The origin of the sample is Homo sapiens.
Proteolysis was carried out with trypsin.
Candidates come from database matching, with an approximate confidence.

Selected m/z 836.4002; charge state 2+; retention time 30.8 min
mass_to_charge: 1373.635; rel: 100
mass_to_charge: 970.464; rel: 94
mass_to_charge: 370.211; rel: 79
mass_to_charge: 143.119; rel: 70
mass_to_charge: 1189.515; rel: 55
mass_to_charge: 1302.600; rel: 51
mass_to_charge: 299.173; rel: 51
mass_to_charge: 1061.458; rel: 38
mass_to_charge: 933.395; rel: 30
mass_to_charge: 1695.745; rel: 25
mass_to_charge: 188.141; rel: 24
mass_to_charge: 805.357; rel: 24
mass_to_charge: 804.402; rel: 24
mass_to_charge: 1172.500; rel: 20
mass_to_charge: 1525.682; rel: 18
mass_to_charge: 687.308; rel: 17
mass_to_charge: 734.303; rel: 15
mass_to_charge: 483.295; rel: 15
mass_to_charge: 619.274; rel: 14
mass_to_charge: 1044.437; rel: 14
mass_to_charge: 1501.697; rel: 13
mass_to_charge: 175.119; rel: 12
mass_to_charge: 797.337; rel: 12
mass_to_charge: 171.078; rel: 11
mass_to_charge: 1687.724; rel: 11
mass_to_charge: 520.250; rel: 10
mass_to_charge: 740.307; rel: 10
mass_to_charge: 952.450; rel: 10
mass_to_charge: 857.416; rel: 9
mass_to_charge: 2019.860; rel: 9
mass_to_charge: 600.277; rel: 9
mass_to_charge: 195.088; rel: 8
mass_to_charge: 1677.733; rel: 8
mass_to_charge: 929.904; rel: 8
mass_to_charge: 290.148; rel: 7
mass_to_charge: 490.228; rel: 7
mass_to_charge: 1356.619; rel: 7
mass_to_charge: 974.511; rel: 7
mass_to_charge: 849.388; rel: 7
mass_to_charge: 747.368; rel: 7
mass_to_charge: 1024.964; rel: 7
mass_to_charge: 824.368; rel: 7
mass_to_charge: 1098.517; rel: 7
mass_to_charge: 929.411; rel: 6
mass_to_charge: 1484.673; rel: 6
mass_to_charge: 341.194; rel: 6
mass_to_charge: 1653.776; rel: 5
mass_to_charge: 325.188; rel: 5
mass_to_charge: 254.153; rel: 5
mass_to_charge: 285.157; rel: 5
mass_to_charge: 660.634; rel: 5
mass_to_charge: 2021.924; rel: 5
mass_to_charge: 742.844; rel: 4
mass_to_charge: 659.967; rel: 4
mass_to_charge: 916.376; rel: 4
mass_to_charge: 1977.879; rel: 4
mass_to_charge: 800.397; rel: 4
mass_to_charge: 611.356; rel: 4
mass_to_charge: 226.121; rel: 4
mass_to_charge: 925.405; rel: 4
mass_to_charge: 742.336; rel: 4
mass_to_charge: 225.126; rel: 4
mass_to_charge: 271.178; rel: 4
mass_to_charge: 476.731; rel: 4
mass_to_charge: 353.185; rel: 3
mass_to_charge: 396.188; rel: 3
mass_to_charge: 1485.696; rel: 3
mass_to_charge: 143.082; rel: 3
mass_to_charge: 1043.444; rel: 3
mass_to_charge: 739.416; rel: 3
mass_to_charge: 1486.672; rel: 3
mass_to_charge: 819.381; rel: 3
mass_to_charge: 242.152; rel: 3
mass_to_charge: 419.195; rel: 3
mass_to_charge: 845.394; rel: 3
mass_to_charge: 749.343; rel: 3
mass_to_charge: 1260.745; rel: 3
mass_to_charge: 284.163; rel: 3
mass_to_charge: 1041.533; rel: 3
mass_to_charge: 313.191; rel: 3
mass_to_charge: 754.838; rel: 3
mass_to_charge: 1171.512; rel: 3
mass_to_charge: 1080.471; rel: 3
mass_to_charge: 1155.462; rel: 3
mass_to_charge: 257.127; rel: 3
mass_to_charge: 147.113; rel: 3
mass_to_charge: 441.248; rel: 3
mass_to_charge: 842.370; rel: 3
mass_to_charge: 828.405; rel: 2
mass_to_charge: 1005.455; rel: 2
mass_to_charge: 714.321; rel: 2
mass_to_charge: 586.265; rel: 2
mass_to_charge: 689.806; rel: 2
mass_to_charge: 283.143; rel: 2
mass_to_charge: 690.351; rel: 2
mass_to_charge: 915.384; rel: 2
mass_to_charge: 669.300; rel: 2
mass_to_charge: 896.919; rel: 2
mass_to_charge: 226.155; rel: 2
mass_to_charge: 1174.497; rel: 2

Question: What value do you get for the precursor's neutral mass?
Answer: Taking the proton mass 1.00728 off the m/z and then multiplying by 2 gives 1670.786 Da.

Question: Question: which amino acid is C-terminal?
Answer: Residue: arginine (R).

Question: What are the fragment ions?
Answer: y1 (175.119); y2 (290.148); y3 (419.195); y4 (490.228); y5 (619.274); y6 (734.303); y8 (933.395); y9 (1061.458); y10 (1189.515); y11 (1302.600); y12 (1373.635); y13 (1501.697); b2 (299.173); b3 (370.211); b4 (483.295); b5 (611.356); b6 (739.416); y8-18 (915.384); y8-17 (916.376); y9-18 (1043.444); y9-17 (1044.437); y10-18 (1171.512); y10-17 (1172.500); y12-17 (1356.619); y13-17 (1484.673); y13-17^2 (742.844); b3-17 (353.185); a1 (143.119); a2 (271.178); internal LQ (242.152); internal QQ (257.127); internal QAL (313.191); internal QALQ (441.248)

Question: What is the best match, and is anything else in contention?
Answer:
#1 [+57.0215]-IQALQQQADEAEDR, 85%